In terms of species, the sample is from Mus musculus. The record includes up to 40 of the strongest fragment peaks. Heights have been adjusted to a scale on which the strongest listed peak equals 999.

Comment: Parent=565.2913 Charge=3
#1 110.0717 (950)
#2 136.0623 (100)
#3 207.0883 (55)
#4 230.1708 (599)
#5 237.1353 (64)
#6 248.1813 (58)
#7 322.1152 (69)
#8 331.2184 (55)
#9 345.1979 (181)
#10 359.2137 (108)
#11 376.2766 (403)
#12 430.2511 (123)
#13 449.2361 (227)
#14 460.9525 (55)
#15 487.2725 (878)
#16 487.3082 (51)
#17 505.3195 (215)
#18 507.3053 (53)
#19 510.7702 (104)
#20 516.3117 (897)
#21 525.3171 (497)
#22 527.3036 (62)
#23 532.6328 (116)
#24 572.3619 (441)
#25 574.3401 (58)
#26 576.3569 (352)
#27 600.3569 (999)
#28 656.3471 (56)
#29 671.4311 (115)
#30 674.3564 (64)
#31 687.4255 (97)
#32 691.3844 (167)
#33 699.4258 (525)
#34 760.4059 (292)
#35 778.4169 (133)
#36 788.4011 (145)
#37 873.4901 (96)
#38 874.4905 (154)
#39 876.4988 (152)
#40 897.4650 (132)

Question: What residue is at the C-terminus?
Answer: Lysine (K).

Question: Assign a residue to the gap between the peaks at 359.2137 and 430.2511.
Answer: The two peaks differ by 71.0374; this matches alanine (A), residue mass 71.0371.

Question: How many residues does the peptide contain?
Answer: A total of 11 residues.

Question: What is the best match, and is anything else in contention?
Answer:
  [TMT6plex]-EAGIVHS[Phospho]DAEK[TMT6plex], almost certain

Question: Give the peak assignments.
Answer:
- 110.0717: Imm-H
- 230.1708: intact tag
- 237.1353: int. VH
- 331.2184: a1+
- 359.2137: b1+
- 376.2766: y1+
- 430.2511: b2+
- 449.2361: y6-H3PO4++
- 487.2725: b3+
- 487.3082: y2-H2O+
- 505.3195: y2+
- 510.7702: b8-H3PO4++
- 532.6328: prec-H3PO4+++
- 572.3619: a4+
- 576.3569: y3+
- 600.3569: b4+
- 671.4311: a5+
- 674.3564: y4-NH3+
- 691.3844: y4+
- 699.4258: b5+
- 760.4059: y5-H3PO4+
- 897.4650: y6-H3PO4+

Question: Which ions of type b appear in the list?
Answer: b1, b2, b3, b4 and b5.

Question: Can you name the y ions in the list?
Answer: y1, y2, y3 and y4.